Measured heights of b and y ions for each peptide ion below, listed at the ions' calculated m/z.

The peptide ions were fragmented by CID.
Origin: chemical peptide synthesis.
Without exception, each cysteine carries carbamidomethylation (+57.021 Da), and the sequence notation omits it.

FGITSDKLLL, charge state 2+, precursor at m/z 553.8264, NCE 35
205.097(47) b2
245.186(209) y2
318.181(116) b3
358.270(12) y3
395.239(23) y7(2+)
419.229(128) b4
431.737(116) b8(2+)
451.781(105) y8(2+)
480.292(58) y9(2+)
486.365(47) y4
488.279(1000) b9(2+)
506.261(81) b5
601.392(105) y5
621.288(70) b6
688.424(279) y6
749.383(47) b7
789.472(570) y7
862.467(651) b8
902.556(58) y8
959.577(70) y9
975.551(860) b9

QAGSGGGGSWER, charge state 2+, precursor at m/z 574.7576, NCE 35
175.119(136) y1
200.103(91) b2
257.124(45) b3
304.162(318) y2
344.156(91) b4
346.162(45) y6(2+)
374.672(68) y7(2+)
401.178(159) b5
403.183(114) y8(2+)
446.699(205) y9(2+)
458.199(68) b6
475.210(455) y10(2+)
490.241(500) y3
510.728(91) y11(2+)
515.221(45) b7
634.294(614) y5
659.274(23) b9
691.316(682) y6
748.337(818) y7
805.359(1000) y8
845.354(68) b10
892.391(136) y9
949.412(432) y10
974.396(182) b11
1020.449(45) y11

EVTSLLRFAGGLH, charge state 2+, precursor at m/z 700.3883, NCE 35
229.118(41) b2
269.161(41) y2
326.182(82) y3
330.166(41) b3
383.204(184) y4
417.198(102) b4
435.751(20) y8(2+)
454.241(102) y5
473.771(20) b8(2+)
492.293(41) y9(2+)
509.290(41) b9(2+)
530.282(41) b5
535.809(224) y10(2+)
537.801(82) b10(2+)
566.311(82) b11(2+)
586.333(490) y11(2+)
601.309(367) y6
635.867(245) y12(2+)
643.366(224) b6
757.410(306) y7
799.467(204) b7
870.494(265) y8
946.536(82) b8
983.578(143) y9
1017.573(286) b9
1070.611(224) y10
1074.594(122) b10
1131.616(102) b11
1171.658(122) y11
1244.700(1000) b12